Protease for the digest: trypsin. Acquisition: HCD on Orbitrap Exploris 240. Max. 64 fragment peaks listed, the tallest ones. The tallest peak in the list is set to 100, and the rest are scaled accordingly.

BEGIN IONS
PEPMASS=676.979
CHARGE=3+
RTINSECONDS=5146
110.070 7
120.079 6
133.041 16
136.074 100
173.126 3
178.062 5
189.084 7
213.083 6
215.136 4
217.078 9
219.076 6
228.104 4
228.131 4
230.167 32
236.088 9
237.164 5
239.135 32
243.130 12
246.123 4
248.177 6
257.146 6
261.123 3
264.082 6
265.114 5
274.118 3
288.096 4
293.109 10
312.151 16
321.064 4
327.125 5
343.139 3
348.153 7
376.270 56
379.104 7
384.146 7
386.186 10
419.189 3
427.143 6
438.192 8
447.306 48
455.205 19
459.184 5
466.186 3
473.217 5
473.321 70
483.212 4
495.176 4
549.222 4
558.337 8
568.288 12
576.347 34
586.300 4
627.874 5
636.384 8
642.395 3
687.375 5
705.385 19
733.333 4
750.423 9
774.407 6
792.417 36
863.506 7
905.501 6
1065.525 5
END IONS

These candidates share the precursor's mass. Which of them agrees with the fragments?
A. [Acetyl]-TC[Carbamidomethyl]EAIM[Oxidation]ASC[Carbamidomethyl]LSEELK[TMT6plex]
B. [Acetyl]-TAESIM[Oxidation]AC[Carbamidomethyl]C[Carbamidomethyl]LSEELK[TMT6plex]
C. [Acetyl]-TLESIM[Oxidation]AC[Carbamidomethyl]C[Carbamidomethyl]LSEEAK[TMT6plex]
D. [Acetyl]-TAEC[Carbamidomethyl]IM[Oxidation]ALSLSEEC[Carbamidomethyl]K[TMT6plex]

Option C, [Acetyl]-TLESIM[Oxidation]AC[Carbamidomethyl]C[Carbamidomethyl]LSEEAK[TMT6plex].

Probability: 99%
Matched peaks:
133.041  C(cam) immonium
189.084  ES-CO internal
215.136  LE-CO internal
217.078  ES internal
219.076  M[Oxidation]A internal
230.167  whole tag
239.135  b2-H2O
243.130  LE internal
246.123  C[Carbamidomethyl]L-CO internal
257.146  b2
261.123  IM[Oxidation] internal
274.118  C[Carbamidomethyl]L internal
321.064  C[Carbamidomethyl]C[Carbamidomethyl] internal
348.153  SIM[Oxidation] internal
376.270  y1
379.104  M[Oxidation]AC[Carbamidomethyl] internal
386.186  b3
419.189  SIM[Oxidation]A internal
447.306  y2
455.205  b4-H2O
473.217  b4
558.337  y3-H2O
568.288  b5-H2O
576.347  y3
586.300  b5
687.375  y4-H2O
705.385  y4
733.333  b6
774.407  y5-H2O
792.417  y5
905.501  y6
1065.525  y7